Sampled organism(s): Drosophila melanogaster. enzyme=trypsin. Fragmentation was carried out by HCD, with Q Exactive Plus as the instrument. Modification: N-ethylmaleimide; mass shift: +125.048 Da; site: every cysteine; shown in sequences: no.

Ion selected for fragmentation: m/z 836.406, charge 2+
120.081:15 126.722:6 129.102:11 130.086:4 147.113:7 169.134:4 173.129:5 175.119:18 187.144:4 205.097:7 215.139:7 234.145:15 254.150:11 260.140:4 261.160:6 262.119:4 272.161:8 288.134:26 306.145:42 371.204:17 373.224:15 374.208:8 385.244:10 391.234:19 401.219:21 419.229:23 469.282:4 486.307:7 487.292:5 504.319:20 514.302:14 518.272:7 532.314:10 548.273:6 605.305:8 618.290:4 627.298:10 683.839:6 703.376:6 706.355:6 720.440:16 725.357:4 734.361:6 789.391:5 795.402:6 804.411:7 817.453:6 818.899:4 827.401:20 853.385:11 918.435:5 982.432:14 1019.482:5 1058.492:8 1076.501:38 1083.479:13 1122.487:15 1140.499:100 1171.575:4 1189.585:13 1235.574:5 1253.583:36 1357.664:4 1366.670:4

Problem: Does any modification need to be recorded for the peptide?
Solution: Yes (oxidation on M9).

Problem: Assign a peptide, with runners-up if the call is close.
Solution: FGTLLGTEM[Oxidation]TSFHSK
Match confidence: confident, 99%

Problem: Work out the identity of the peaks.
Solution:
* 120.081 = immonium F
* 129.102 = y1-H2O
* 130.086 = y1-NH3
* 147.113 = y1
* 187.144 = internal-TL-CO
* 205.097 = b2
* 215.139 = internal-TL
* 234.145 = y2
* 254.150 = internal-GTL-H2O
* 272.161 = internal-GTL
* 288.134 = b3-H2O
* 306.145 = b3
* 371.204 = y3
* 385.244 = internal-GTLL
* 391.234 = a4
* 401.219 = b4-H2O
* 419.229 = b4
* 504.319 = a5
* 514.302 = b5-H2O
* 518.272 = y4
* 532.314 = b5
* 605.305 = y5
* 618.290 = y11-H2O²⁺
* 627.298 = y11²⁺
* 683.839 = y12²⁺
* 706.355 = y6
* 725.357 = y13-H2O²⁺
* 734.361 = y13²⁺
* 789.391 = y7-CH4SO
* 804.411 = parent-CH4SO²⁺
* 827.401 = parent-H2O²⁺
* 853.385 = y7
* 918.435 = y8-CH4SO
* 982.432 = y8
* 1019.482 = y9-CH4SO
* 1076.501 = y10-CH4SO
* 1083.479 = y9
* 1122.487 = y10-H2O
* 1140.499 = y10
* 1189.585 = y11-CH4SO
* 1235.574 = y11-H2O
* 1253.583 = y11
* 1366.670 = y12

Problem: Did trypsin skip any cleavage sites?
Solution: Missed cleavages: none.

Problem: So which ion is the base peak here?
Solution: m/z 1140.499 = y10; the last 10 residues (GTEMTSFHSK), charge 1+.